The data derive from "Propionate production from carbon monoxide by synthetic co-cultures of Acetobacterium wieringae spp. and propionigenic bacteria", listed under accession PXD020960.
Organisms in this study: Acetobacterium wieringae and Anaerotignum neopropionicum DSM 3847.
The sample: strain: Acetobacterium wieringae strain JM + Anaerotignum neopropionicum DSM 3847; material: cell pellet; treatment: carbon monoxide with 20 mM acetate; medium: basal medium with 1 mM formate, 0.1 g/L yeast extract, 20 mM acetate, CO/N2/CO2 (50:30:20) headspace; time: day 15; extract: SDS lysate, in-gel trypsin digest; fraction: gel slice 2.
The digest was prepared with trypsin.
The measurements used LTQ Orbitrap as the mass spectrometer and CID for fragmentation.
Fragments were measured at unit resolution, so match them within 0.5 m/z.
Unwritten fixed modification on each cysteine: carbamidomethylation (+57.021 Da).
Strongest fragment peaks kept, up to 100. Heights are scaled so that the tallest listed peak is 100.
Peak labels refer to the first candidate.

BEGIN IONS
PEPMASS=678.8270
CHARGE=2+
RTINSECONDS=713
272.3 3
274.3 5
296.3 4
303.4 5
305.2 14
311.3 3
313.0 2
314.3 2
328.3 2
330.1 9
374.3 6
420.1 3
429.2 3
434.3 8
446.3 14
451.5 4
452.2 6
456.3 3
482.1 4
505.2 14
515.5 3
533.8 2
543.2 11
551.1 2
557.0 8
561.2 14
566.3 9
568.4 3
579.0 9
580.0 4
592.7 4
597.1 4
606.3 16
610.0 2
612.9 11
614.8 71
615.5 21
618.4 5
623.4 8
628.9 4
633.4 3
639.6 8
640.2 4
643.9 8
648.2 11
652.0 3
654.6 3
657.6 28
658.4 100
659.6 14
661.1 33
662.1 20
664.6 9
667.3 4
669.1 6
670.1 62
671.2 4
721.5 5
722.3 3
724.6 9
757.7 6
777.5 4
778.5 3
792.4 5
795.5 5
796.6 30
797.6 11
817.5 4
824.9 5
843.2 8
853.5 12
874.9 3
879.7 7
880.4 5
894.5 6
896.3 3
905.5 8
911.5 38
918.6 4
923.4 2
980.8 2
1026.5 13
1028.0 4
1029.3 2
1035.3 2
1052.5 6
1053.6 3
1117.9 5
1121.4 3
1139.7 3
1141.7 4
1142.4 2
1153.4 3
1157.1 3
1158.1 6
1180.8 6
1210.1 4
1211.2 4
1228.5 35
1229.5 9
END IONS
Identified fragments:
305.2,y3
434.3,y4
505.2,y5
633.4,y6
796.6,y7
911.5,y8
1026.5,y9
1228.5,y11
614.8,y11^2
446.3,b4
561.2,b5
923.4,b8
1052.5,b9
1153.4,b10
894.5,y8-NH3
314.3,b3-NH3
429.2,b4-NH3
543.2,b5-H2O
905.5,b8-H2O
670.1,p-H2O^2
797.6,y7 iso1
1053.6,b9 iso1
1229.5,y11 iso1
Putative peptide: KAMDDYKAETGK (prob. 0.99)
Molecular formula: C57H93N15O21S
Monoisotopic mass: 1355.6391 Da
Precursor error: +0.2 ppm
Intensity explained: 40%
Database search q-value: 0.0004
Observed mass: 1355.639 Da
Order taken from the database: A2-M3, G11-K12